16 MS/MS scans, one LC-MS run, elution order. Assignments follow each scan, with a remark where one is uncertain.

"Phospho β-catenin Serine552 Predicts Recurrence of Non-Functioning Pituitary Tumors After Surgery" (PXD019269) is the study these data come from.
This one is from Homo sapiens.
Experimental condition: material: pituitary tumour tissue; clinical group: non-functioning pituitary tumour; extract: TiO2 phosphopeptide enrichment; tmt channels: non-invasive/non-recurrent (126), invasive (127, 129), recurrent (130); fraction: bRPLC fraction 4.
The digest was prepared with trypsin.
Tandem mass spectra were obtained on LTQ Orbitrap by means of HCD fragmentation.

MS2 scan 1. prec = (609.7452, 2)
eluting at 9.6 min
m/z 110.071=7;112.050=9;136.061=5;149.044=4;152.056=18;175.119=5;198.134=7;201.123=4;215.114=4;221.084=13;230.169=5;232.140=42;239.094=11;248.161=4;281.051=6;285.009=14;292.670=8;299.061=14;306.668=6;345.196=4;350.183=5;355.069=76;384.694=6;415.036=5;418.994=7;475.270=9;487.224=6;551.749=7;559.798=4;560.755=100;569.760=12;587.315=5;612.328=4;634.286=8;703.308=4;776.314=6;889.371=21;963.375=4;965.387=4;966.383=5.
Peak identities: 175.119 -> y_1 +R, 232.140 -> y_2 +G, 345.196 -> b_1 +[TMT6plex]-D, 634.286 -> b_4 +SSD, 215.114 -> y_2-NH3, 487.224 -> y_5-H3PO4, 776.314 -> y_8-H3PO4, 703.308 -> b_5-H3PO4, 889.371 -> b_7-H3PO4, 560.755 -> p-H3PO4²⁺, 230.169 -> whole tag
Peptide: [TMT6plex]-DSSDS[Phospho]ADGR (0.95)
Source protein: Cleavage and polyadenylation specificity factor subunit 7 (CPSF7, Q8N684)

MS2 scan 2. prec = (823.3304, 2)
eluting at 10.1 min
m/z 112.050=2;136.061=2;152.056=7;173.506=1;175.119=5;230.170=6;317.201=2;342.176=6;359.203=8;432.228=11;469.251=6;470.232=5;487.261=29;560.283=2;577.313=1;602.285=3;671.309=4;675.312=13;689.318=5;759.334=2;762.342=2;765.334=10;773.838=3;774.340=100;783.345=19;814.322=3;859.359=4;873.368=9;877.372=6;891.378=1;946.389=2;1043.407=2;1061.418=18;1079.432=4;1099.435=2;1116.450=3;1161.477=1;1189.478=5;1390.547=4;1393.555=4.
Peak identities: 175.119 -> y_1 +R, 359.203 -> y_3 +PS, 487.261 -> y_4 +Q, 602.285 -> y_5 +D, 317.201 -> b_1 +[TMT6plex]-S, 432.228 -> b_2 +D, 560.283 -> b_3 +Q, 675.312 -> b_4 +D, 762.342 -> b_5 +S, 877.372 -> b_6 +D, 342.176 -> y_3-NH3, 469.251 -> y_4-H2O, 470.232 -> y_4-NH3, 671.309 -> y_6-H3PO4, 873.368 -> y_8-H3PO4, 1116.450 -> y_10-H3PO4, 859.359 -> b_6-H2O, 946.389 -> b_7-H3PO4, 1061.418 -> b_8-H3PO4, 1189.478 -> b_9-H3PO4, 774.340 -> p-H3PO4²⁺, 814.322 -> p-H2O²⁺, 230.170 -> whole tag
Peptide: [TMT6plex]-SDQDSDS[Phospho]DQPSR (0.95)
Source protein: RNA polymerase-associated protein CTR9 homolog (CTR9, Q6PD62)

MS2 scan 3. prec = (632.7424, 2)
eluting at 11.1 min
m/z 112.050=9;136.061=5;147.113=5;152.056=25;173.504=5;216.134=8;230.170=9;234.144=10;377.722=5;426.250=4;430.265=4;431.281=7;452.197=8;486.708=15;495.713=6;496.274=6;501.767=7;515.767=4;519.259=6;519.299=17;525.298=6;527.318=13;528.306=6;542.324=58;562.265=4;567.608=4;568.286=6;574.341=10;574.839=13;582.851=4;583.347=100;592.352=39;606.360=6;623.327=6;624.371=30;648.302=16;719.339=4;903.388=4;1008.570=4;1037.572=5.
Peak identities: 519.259 -> b_3 +[TMT6plex]-DSS, 648.302 -> b_4 +E, 719.339 -> b_5 +A, 903.388 -> b_7-H3PO4, 230.170 -> whole tag
Peptide: [TMT6plex]-DSSEAS[Phospho]DSAS (0.75) / [TMT6plex]-DSSEASDS[Phospho]AS (0.10)
These differ only in where the modification sits.
Source protein: N-alpha-acetyltransferase 10 (NAA10, P41227)

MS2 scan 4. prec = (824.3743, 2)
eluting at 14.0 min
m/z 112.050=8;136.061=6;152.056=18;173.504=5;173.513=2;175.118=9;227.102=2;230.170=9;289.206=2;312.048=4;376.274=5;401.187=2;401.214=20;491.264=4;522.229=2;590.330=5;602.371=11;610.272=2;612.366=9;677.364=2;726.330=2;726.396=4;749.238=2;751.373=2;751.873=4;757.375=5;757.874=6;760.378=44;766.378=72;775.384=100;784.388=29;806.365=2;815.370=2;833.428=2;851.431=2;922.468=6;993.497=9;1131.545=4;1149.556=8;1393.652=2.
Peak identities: 175.118 -> y_1 +R, 401.214 -> y_3 +PE, 491.264 -> b_3 +[TMT6plex]-SSS, 590.330 -> b_4 +V, 677.364 -> b_5 +S, 851.431 -> b_7 +SS, 922.468 -> b_8 +A, 993.497 -> b_9 +A, 833.428 -> b_7-H2O, 1149.556 -> b_11-H3PO4, 289.206 -> a_1, 775.384 -> p-H3PO4²⁺, 815.370 -> p-H2O²⁺, 230.170 -> whole tag
Peptide: [TMT6plex]-SSSVSSSAASS[Phospho]PER (0.90) / [TMT6plex]-SSSVSSSAAS[Phospho]SPER (0.05)
These differ only in where the modification sits.
Source protein: PH-interacting protein (PHIP, Q8WWQ0)

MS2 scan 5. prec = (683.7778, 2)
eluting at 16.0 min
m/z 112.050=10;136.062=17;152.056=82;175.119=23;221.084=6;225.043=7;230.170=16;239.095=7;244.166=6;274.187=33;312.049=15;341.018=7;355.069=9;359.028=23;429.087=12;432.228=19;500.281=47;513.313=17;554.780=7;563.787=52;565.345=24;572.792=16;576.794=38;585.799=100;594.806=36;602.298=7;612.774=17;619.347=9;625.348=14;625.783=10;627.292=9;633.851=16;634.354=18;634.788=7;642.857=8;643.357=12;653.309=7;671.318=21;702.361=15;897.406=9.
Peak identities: 175.119 -> y_1 +R, 274.187 -> y_2 +V, 500.281 -> y_4 +PE, 432.228 -> b_2 +[TMT6plex]-SD, 602.298 -> b_4-H3PO4, 634.788 -> p-H3PO4²⁺, 230.170 -> whole tag
Peptide: [TMT6plex]-SDTS[Phospho]S[Phospho]PEVR (0.55) / [TMT6plex]-SDT[Phospho]SS[Phospho]PEVR (0.40)
These differ only in where the modification sits.
Source protein: Serine/arginine repetitive matrix protein 2 (SRRM2, Q9UQ35)

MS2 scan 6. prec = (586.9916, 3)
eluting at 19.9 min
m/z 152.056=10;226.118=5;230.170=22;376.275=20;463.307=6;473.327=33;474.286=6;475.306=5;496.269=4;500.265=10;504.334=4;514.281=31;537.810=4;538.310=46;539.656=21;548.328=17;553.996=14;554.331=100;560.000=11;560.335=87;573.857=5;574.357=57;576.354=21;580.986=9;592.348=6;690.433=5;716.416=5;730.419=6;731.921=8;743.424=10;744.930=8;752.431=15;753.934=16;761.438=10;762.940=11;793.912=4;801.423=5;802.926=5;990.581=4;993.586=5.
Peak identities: 376.275 -> y_1 +K[TMT6plex], 463.307 -> y_2 +S, 592.348 -> y_3 +E, 475.306 -> y_4²⁺ +K[TMT6plex], 574.357 -> y_6²⁺ +PT, 514.281 -> b_4-H3PO4, 554.331 -> p-H3PO4³⁺, 580.986 -> p-H2O³⁺, 230.170 -> whole tag
Peptide: [TMT6plex]-GGTS[Phospho]PTK[TMT6plex]ESK[TMT6plex] (0.95)
Source protein: Ankyrin-2 (ANK2, Q01484)

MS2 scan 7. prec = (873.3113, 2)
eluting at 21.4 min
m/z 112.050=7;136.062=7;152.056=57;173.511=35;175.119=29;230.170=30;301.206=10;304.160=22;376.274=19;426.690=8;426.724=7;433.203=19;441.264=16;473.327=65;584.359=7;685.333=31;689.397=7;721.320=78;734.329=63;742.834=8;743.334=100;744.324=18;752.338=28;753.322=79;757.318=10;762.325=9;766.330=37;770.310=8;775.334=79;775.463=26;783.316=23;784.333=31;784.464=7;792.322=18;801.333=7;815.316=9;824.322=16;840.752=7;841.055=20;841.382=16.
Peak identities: 175.119 -> y_1 +R, 304.160 -> y_2 +E, 433.203 -> y_3 +E, 301.206 -> b_1 +[TMT6plex]-A, 783.316 -> b_5, 441.264 -> b_3-H3PO4, 685.333 -> b_5-H3PO4, 824.322 -> p-H3PO4²⁺, 230.170 -> whole tag
Peptide: [TMT6plex]-AAS[Phospho]EDM[Oxidation]TS[Phospho]DEER (0.65) / [TMT6plex]-AAS[Phospho]EDM[Oxidation]T[Phospho]SDEER (0.35)
These differ only in where the modification sits.
Source protein: Protein capicua homolog (CIC, Q96RK0)

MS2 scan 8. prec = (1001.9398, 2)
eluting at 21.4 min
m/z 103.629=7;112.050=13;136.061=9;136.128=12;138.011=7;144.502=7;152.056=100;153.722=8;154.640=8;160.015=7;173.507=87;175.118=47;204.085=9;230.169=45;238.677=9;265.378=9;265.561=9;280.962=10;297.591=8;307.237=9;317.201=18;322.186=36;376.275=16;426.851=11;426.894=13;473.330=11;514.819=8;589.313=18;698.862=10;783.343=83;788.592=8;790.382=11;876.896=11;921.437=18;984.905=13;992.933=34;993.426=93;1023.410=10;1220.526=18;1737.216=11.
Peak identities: 175.118 -> y_1 +R, 322.186 -> y_2 +F, 783.343 -> y_6, 317.201 -> b_1 +[TMT6plex]-S, 589.313 -> b_4 +SGQ, 790.382 -> b_6 +SN, 1220.526 -> b_10, 992.933 -> p-H2O²⁺, 993.426 -> p-NH3²⁺, 230.169 -> whole tag
Peptide: [TMT6plex]-SSGQSNNNSDTC[Carbamidomethyl]AEFR (0.90)
Source protein: Integrin beta-1-binding protein 1 (ITGB1BP1, O14713)

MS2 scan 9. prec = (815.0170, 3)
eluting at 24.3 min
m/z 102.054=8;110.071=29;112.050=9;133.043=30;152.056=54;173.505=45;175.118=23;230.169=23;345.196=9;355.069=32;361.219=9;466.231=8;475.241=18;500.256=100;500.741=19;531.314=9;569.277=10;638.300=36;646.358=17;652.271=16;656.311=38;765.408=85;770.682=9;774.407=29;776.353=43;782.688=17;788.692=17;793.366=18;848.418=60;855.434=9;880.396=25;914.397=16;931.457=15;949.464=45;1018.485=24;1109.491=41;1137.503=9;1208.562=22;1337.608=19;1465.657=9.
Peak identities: 175.118 -> y_1 +R, 500.256 -> y_6, 345.196 -> b_1 +[TMT6plex]-D, 646.358 -> b_4 +LST, 848.418 -> b_6 +SD, 949.464 -> b_7 +T, 1109.491 -> b_8 +C[Carbamidomethyl], 1208.562 -> b_9 +V, 1337.608 -> b_10 +E, 1465.657 -> b_11 +Q, 569.277 -> y_7-H3PO4, 656.311 -> y_8-H3PO4, 793.366 -> y_9-H3PO4, 880.396 -> y_10-H3PO4, 1137.503 -> y_12-H3PO4, 931.457 -> b_7-H2O, 102.054 -> imm. E, 110.071 -> imm. H, 133.043 -> imm. C(cam), 230.169 -> whole tag
Peptide: [TMT6plex]-DLSTSDTC[Carbamidomethyl]VEQSHSS[Phospho]PGGGGR (0.95)
Source protein: Potassium channel subfamily K member 3 (KCNK3, O14649)

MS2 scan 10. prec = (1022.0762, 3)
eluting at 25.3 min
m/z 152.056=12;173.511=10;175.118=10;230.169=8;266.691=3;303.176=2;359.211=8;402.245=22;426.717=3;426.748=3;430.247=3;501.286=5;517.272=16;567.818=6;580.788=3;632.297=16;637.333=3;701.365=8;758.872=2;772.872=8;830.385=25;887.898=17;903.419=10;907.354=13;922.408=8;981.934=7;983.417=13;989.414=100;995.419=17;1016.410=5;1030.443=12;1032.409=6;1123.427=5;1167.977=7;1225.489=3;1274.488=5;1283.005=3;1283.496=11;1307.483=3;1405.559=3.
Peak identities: 175.118 -> y_1 +R, 303.176 -> y_2 +Q, 402.245 -> y_3 +V, 517.272 -> y_4 +D, 632.297 -> y_5 +D, 907.354 -> y_7 +C[Carbamidomethyl]D, 1123.427 -> y_9 +TD, 359.211 -> b_1 +[TMT6plex]-E, 430.247 -> b_2 +A, 501.286 -> b_3 +A, 701.365 -> b_5 +AE, 903.419 -> b_7 +SD, 772.872 -> b_12²⁺, 830.385 -> b_13²⁺ +D, 887.898 -> b_14²⁺ +D, 1307.483 -> y_11-H3PO4, 1032.409 -> y_17-H3PO4²⁺, 922.408 -> b_15-H3PO4²⁺, 1030.443 -> b_17-H3PO4²⁺, 1167.977 -> b_19-H3PO4²⁺, 1225.489 -> b_20-H3PO4²⁺, 1283.005 -> b_21-H3PO4²⁺, 989.414 -> p-H3PO4³⁺, 230.169 -> whole tag
Peptide: [TMT6plex]-EAAAESDRELNEDDS[Phospho]TDC[Carbamidomethyl]DDDVQR (0.99)
Source protein: E3 ubiquitin-protein ligase RNF139 (RNF139, Q8WU17)

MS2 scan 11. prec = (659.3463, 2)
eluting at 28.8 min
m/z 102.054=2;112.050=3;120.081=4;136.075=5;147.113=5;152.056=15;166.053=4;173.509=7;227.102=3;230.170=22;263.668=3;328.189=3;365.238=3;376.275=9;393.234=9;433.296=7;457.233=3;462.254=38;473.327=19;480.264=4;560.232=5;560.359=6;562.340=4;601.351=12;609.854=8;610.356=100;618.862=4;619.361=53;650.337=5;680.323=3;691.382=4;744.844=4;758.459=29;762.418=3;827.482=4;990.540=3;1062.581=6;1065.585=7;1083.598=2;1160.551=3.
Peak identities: 376.275 -> y_1 +K[TMT6plex], 473.327 -> y_2 +P, 560.359 -> y_3 +S, 758.459 -> y_5 +PT, 393.234 -> b_1 +[TMT6plex]-Y, 560.232 -> b_2 +S[Phospho], 827.482 -> y_6-H3PO4, 462.254 -> b_2-H3PO4, 365.238 -> a_1, 610.356 -> p-H3PO4²⁺, 650.337 -> p-H2O²⁺, 136.075 -> imm. Y, 230.170 -> whole tag
Peptide: [TMT6plex]-YS[Phospho]PTSPK[TMT6plex] (0.95)
Source protein: DNA-directed RNA polymerase II subunit RPB1 (POLR2A, P24928)

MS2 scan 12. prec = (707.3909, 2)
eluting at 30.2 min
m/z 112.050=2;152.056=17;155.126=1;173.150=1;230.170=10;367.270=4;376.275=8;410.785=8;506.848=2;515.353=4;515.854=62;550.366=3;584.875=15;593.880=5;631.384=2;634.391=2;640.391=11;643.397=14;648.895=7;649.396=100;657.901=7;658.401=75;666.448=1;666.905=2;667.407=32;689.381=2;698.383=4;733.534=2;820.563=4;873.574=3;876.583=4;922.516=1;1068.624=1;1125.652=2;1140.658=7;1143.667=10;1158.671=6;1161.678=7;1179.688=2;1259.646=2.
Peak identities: 376.275 -> y_1 +K[TMT6plex], 733.534 -> y_2 +K[TMT6plex], 820.563 -> y_3 +S, 515.854 -> y_5²⁺ +PL, 506.848 -> y_5-H2O²⁺, 1179.688 -> y_6-H2O, 550.366 -> y_6-H3PO4²⁺, 593.880 -> y_7-H3PO4²⁺, 658.401 -> p-H3PO4²⁺, 698.383 -> p-H2O²⁺, 230.170 -> whole tag
Peptide: [Acetyl]-SSS[Phospho]PLSK[TMT6plex]K[TMT6plex] (0.98)
Source protein: Ubiquitin-like modifier-activating enzyme 1 (UBA1, P22314)

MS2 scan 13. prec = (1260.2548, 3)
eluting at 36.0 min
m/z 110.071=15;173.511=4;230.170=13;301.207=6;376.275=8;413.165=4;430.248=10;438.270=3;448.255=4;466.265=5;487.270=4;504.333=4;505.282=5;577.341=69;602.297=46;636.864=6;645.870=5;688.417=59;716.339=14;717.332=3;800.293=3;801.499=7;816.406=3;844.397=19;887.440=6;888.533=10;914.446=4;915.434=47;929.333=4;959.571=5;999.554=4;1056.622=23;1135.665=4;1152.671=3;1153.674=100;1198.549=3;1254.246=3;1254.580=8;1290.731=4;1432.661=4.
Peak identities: 376.275 -> y_1 +K[TMT6plex], 504.333 -> y_2 +Q, 688.417 -> y_4 +PS, 801.499 -> y_5 +L, 888.533 -> y_6 +S, 959.571 -> y_7 +A, 1056.622 -> y_8 +P, 1153.674 -> y_9 +P, 577.341 -> y_9²⁺, 1290.731 -> y_10 +H, 645.870 -> y_10²⁺, 1432.661 -> y_24²⁺, 301.207 -> b_1 +[TMT6plex]-A, 430.248 -> b_2 +E, 487.270 -> b_3 +G, 914.446 -> b_7, 1135.665 -> y_9-H2O, 636.864 -> y_10-H2O²⁺, 1254.246 -> p-NH3³⁺, 413.165 -> int PGEE, 466.265 -> int PPASL, 110.071 -> imm. H, 230.170 -> whole tag, 1254.580 -> p-NH3³⁺ 13C
Peptide: [TMT6plex]-AEGNNQAPGEEEEEEEEATNTHPPASLPSQK[TMT6plex] with an M+1 precursor (0.90)

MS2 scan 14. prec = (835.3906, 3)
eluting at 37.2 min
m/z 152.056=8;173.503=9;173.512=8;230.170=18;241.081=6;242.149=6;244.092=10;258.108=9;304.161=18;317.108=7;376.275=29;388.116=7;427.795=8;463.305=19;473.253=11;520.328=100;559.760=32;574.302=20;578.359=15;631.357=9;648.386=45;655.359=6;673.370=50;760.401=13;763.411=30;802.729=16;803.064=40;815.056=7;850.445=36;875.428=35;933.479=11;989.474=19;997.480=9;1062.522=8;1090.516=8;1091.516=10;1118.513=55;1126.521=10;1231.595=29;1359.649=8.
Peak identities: 304.161 -> y_2 +ER, 427.795 -> b_4²⁺, 578.359 -> b_7²⁺ +VSD, 802.729 -> p-H3PO4³⁺, 230.170 -> whole tag, 803.064 -> p-H3PO4³⁺ 13C
Peptide: [TMT6plex]-AK[TMT6plex]PVVSDFDS[Phospho]DEEQDER (0.60)

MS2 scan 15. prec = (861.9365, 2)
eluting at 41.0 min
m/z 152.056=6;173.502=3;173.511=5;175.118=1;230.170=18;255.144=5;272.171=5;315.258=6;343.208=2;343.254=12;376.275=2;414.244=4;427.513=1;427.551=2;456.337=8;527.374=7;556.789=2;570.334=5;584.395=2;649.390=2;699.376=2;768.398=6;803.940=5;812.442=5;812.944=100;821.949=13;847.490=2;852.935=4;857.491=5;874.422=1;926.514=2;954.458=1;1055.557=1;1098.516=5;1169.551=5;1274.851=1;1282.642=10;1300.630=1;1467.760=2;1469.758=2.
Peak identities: 175.118 -> y_1 +R, 272.171 -> y_2 +P, 343.208 -> y_3 +A, 414.244 -> y_4 +A, 570.334 -> y_6 +GV, 699.376 -> y_7 +E, 343.254 -> b_1 +[TMT6plex]-I, 456.337 -> b_2 +L, 527.374 -> b_3 +A, 584.395 -> b_4 +G, 857.491 -> b_7 +SAD, 255.144 -> y_2-NH3, 768.398 -> y_8-H3PO4, 954.458 -> y_10-H3PO4, 1098.516 -> y_12-H3PO4, 1169.551 -> y_13-H3PO4, 1282.642 -> y_14-H3PO4, 926.514 -> b_8-H3PO4, 1055.557 -> b_9-H3PO4, 315.258 -> a_1, 812.944 -> p-H3PO4²⁺, 852.935 -> p-H2O²⁺, 230.170 -> whole tag
Peptide: [TMT6plex]-ILAGSADS[Phospho]EGVAAPR (0.99)
Source protein: ProSAAS (PCSK1N, Q9UHG2)

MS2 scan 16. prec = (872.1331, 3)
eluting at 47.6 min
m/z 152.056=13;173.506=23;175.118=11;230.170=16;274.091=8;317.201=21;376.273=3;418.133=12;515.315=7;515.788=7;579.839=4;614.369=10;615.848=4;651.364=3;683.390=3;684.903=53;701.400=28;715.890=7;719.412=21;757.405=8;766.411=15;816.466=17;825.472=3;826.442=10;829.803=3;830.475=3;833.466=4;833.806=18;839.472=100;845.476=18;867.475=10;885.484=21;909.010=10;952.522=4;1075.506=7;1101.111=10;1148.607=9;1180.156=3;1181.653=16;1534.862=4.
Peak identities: 175.118 -> y_1 +R, 515.315 -> y_7²⁺, 579.839 -> y_8²⁺ +E, 684.903 -> y_10²⁺ +PL, 317.201 -> b_1 +[TMT6plex]-S, 614.369 -> b_4 +PSL, 701.400 -> b_5 +S, 885.484 -> b_7 +PS, 719.412 -> y_11-H3PO4²⁺, 1534.862 -> y_12-H3PO4, 816.466 -> y_13-H3PO4²⁺, 683.390 -> b_5-H2O, 867.475 -> b_7-H2O, 1148.607 -> b_10-H3PO4, 839.472 -> p-H3PO4³⁺, 230.170 -> whole tag
Peptide: [TMT6plex]-SPSLSPSPPS[Phospho]PLEK[TMT6plex]TPLGER (0.98)
Source protein: Microtubule-associated protein 1B (MAP1B, P46821)